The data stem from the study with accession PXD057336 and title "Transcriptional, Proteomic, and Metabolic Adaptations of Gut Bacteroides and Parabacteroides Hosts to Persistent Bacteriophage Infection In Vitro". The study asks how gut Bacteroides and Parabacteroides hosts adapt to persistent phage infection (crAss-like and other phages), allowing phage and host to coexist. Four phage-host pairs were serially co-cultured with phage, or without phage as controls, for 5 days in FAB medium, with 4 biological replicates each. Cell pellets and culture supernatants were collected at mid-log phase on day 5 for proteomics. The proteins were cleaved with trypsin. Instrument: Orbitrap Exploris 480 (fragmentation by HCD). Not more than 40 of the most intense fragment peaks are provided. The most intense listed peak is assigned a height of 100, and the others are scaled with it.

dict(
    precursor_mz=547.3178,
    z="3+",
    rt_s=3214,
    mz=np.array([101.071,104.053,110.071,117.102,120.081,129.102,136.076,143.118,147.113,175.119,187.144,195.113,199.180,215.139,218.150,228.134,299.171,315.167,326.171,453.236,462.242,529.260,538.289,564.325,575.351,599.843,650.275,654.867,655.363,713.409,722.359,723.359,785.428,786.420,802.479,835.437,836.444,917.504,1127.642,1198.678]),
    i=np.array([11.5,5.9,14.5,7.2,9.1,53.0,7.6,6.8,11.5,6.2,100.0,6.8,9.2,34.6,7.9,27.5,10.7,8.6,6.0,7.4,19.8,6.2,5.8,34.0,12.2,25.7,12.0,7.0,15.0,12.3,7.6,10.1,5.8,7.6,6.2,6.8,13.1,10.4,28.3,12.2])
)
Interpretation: TIVQAPLDQVTAQKK
Probability: 0.99
Molecular formula: C72H126N20O23
Calculated monoisotopic mass: 1638.9305 Da
Error: +0.7 ppm
Bond coverage: 7 of 14
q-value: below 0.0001
Protein's organism: Bacteroides intestinalis
Observed mass: 1638.932 Da
Residues whose order the peaks leave open: T1-I2, V3-Q4, P6-L7, Q9-V10, T11-K14
Peak annotations:
| m/z | ion |
|---|---|
| 101.071 | Q immonium |
| 129.102 | y1-H2O+ |
| 147.113 | y1+ |
| 187.144 | a2+ |
| 215.139 | b2+ |
| 228.134 | VQ internal |
| 299.171 | VQA internal |
| 326.171 | PLD internal |
| 564.325 | y10++ |
| 575.351 | y5+ |
| 599.843 | y11++ |
| 654.867 | y12-H2O++ |
| 655.363 | y12-NH3++ |
| 713.409 | y13++ |
| 802.479 | y7+ |
| 917.504 | y8+ |
| 1127.642 | y10+ |
| 1198.678 | y11+ |